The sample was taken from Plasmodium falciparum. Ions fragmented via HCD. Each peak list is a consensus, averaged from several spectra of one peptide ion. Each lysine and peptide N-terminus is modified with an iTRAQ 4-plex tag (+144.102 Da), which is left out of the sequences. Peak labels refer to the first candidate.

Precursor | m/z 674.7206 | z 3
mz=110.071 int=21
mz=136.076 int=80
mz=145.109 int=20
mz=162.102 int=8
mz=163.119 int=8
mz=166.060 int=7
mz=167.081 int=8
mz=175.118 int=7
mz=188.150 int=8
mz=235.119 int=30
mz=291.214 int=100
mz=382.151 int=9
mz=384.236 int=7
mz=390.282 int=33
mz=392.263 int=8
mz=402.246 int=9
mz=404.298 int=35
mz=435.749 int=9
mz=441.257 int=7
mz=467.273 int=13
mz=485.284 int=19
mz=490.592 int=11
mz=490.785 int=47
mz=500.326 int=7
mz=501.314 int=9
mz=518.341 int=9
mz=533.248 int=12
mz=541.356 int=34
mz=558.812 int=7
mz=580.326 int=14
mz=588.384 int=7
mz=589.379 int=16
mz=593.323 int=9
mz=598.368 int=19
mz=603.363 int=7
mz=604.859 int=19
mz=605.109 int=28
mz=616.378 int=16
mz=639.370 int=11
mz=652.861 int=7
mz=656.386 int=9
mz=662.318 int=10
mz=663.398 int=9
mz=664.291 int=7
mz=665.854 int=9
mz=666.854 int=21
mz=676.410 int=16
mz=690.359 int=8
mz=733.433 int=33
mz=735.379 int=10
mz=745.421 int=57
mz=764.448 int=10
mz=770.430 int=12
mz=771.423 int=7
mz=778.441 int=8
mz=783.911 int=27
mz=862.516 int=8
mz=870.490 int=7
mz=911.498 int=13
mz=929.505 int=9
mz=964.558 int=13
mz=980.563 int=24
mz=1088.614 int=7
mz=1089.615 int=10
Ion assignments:
291.214: y1
404.298: y2
541.356: y3
656.386: y4
770.430: y5
980.563: y7
490.785: y7(2+)
639.370: y10(2+)
402.246: b3
616.378: b5
745.421: b6
929.505: b8
384.236: b3-18
485.284: b4-18
598.368: b5-18
911.498: b8-18
588.384: a5
690.359: internal PLNDHL
110.071: H immonium
145.109: tag ion
771.423: y5 isotope
Candidates:
1. GLSTLEPSLPLNDHLK - confident, 99%
Modified residues: only the fixed ones | Formula: C85[13C]6H152N22[15N]2O27 | Share of listed intensity explained: 45%